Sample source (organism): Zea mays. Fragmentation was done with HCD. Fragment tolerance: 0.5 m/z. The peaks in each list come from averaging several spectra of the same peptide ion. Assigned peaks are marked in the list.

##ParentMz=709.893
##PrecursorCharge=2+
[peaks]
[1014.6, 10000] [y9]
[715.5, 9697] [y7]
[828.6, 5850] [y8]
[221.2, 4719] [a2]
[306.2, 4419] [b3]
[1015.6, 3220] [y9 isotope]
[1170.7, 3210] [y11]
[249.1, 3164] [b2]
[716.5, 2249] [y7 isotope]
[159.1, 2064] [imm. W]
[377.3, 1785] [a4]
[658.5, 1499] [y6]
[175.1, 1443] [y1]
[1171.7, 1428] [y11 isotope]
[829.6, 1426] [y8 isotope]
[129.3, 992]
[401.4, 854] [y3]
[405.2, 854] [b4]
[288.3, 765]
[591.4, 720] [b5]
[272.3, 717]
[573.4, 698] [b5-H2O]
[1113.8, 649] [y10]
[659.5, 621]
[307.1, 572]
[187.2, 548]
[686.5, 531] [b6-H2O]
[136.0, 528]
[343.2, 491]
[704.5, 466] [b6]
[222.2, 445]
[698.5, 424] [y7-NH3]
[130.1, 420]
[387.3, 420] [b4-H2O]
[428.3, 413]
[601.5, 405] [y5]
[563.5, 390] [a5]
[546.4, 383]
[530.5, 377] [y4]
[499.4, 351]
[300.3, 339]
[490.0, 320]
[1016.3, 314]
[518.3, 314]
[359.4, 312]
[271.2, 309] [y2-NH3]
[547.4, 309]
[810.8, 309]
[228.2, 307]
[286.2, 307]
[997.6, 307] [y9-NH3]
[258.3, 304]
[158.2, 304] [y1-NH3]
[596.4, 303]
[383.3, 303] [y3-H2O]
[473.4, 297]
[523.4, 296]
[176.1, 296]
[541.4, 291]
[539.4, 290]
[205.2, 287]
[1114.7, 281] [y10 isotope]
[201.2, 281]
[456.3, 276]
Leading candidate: TFGVWLGGAELLR
Confidence: 99%
Runners-up: none in contention
Calculated monoisotopic mass: 1417.7718 Da; Backbone bonds with an ion: 10 of 12; Stretches of unproven order: T1-F2